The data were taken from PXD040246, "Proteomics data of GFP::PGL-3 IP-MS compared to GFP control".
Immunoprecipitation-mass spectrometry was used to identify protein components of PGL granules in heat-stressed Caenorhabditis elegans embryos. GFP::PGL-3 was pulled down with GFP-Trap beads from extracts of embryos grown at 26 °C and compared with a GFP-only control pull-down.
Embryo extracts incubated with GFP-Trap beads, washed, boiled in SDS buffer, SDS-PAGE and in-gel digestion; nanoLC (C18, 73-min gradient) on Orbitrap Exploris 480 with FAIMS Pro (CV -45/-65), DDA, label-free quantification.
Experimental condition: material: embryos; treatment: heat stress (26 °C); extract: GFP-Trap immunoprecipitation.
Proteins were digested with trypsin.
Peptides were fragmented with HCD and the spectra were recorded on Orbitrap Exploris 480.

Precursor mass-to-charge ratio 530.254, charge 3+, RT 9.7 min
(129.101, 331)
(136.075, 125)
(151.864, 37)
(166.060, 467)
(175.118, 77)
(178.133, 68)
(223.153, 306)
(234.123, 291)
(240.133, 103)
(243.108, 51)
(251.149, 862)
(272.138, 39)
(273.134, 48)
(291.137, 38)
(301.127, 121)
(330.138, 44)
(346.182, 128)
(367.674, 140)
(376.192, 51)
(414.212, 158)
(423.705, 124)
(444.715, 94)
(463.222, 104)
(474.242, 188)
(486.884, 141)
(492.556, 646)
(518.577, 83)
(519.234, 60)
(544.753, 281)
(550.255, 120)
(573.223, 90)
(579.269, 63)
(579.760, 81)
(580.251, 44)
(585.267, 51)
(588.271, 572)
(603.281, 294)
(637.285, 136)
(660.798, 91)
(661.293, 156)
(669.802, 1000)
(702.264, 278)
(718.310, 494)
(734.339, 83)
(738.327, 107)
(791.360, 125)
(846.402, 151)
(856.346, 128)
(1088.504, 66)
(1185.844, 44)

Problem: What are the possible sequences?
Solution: {"LHYSGGQKDEQGNR": 0.99}

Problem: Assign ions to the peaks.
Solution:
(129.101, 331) unassigned
(136.075, 125) immonium Y
(151.864, 37) unassigned
(166.060, 467) unassigned
(175.118, 77) y1
(178.133, 68) unassigned
(223.153, 306) a2
(234.123, 291) unassigned
(240.133, 103) unassigned
(243.108, 51) internal-GGQ
(251.149, 862) b2
(272.138, 39) y2-NH3
(273.134, 48) internal-HY-CO
(291.137, 38) unassigned
(301.127, 121) internal-HY
(330.138, 44) internal-SGGQ
(346.182, 128) y3
(367.674, 140) unassigned
(376.192, 51) unassigned
(414.212, 158) b3
(423.705, 124) y7(2+)
(444.715, 94) unassigned
(463.222, 104) unassigned
(474.242, 188) y4
(486.884, 141) unassigned
(492.556, 646) y13(3+)
(518.577, 83) unassigned
(519.234, 60) unassigned
(544.753, 281) y10(2+)
(550.255, 120) unassigned
(573.223, 90) unassigned
(579.269, 63) y11-H2O(2+)
(579.760, 81) y11-NH3(2+)
(580.251, 44) unassigned
(585.267, 51) y5-H2O
(588.271, 572) y11(2+)
(603.281, 294) y5
(637.285, 136) unassigned
(660.798, 91) y12-H2O(2+)
(661.293, 156) y12-NH3(2+)
(669.802, 1000) y12(2+)
(702.264, 278) unassigned
(718.310, 494) y6
(734.339, 83) unassigned
(738.327, 107) y13(2+)
(791.360, 125) unassigned
(846.402, 151) y7
(856.346, 128) unassigned
(1088.504, 66) y10
(1185.844, 44) unassigned